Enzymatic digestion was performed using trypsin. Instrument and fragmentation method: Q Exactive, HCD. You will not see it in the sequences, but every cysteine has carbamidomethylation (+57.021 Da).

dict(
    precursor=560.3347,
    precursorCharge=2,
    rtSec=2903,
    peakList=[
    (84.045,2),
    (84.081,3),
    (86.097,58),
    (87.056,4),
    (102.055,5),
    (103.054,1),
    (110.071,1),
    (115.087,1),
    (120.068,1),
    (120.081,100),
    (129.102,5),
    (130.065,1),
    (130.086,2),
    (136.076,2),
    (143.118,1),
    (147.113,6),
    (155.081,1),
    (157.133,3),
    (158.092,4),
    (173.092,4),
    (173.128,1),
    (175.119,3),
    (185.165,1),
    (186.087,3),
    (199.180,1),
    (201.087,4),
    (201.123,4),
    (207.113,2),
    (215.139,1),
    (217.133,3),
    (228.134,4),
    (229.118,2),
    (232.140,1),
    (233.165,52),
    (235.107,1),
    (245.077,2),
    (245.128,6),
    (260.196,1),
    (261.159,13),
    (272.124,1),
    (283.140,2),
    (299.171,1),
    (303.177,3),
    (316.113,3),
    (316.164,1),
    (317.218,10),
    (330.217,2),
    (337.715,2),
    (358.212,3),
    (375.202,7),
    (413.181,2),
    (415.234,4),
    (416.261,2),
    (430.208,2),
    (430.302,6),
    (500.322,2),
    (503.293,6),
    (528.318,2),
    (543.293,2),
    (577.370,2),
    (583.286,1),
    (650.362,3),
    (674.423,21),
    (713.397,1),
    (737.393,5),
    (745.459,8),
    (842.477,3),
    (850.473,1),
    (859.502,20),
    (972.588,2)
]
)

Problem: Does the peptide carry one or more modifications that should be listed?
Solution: Nope.

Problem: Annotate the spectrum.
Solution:
- 147.11: y1 +K
- 260.20: y2 +L
- 317.22: y3 +G
- 430.30: y4 +I
- 577.37: y5 +F
- 674.42: y6 +P
- 337.72: y6++
- 745.46: y7 +A
- 859.50: y8 +N
- 972.59: y9 +L
- 261.16: b2 +FL
- 375.20: b3 +N
- 543.29: b5 +AP
- 129.10: y1-H2O
- 130.09: y1-NH3
- 842.48: y8-NH3
- 233.17: a2
- 158.09: internal NA-CO
- 186.09: internal NA
- 217.13: internal PF-CO
- 228.13: internal LN
- 245.13: internal PF
- 283.14: internal NAP
- 299.17: internal LNA
- 316.16: internal APF
- 358.21: internal PFI
- 415.23: internal PFIG
- 430.21: internal NAPF
- 528.32: internal PFIGL
- 84.08: K-NH3 immonium
- 86.10: L/I immonium
- 87.06: N immonium
- 120.08: F immonium

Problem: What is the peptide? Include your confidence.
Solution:
1) FLNAPFIGLK [99%]
Probably mixed in: AEDIEAAELSFSLAGR (3+, m/z 560.28): y1 175.12, b2 201.09, y2 232.14, y3 303.18, b3 316.11, y4 416.26, y5 503.29, y6 650.36, y7 737.39, y8 850.47